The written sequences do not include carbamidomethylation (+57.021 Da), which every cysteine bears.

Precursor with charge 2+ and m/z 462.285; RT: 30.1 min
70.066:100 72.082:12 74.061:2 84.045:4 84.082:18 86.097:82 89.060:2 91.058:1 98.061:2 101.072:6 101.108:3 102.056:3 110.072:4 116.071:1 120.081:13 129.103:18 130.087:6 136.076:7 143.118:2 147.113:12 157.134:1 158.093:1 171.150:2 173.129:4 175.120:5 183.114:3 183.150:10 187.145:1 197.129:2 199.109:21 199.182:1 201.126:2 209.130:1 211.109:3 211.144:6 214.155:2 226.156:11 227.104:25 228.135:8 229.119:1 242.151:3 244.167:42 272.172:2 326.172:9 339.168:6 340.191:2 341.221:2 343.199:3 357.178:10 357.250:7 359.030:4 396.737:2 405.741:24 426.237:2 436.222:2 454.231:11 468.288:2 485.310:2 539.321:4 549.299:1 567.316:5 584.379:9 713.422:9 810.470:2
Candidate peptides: {"IPEVQLPK": "50%", "LPEVQLPK": "50%"}
I/L variants: identical fragment masses.
Marked peaks for the leading candidate: 70.066 [Imm-P] | 72.082 [Imm-V] | 84.045 [Imm-E-H2O] | 84.082 [Imm-K-NH3] | 86.097 [Imm-L/I] | 101.072 [Imm-Q] | 101.108 [Imm-K] | 102.056 [Imm-E] | 129.103 [y1-H2O] | 130.087 [y1-NH3] | 147.113 [y1] | 183.150 [a2] | 199.109 [int PE-CO] | 201.126 [int EV-CO] | 211.109 [int EV-H2O] | 211.144 [b2] | 214.155 [int QL-CO] | 226.156 [y2-H2O] | 227.104 [int PE] | 228.135 [int VQ] | 229.119 [int EV] | 242.151 [int QL] | 244.167 [y2] | 326.172 [int PEV] | 339.168 [int EVQ-H2O] | 340.191 [b3] | 341.221 [int VQL] | 357.178 [int EVQ] | 357.250 [y3] | 396.737 [y7-H2O++] | 405.741 [y7++] | 454.231 [int PEVQ] | 468.288 [y4-NH3] | 485.310 [y4] | 539.321 [a5] | 549.299 [b5-H2O] | 567.316 [b5] | 584.379 [y5] | 713.422 [y6] | 810.470 [y7]

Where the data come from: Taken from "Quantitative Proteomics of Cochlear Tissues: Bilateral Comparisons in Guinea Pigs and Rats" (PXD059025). Species listed for the study: Rattus norvegicus and Cavia porcellus. Conditions of this sample: run type: fraction series; material: cochlea (whole tissue); health: healthy; extract: SDS-PAGE in-gel trypsin digest; fraction: gel slice 2. Proteins were subjected to digestion with trypsin. Instrument: Q Exactive (fragmentation by HCD).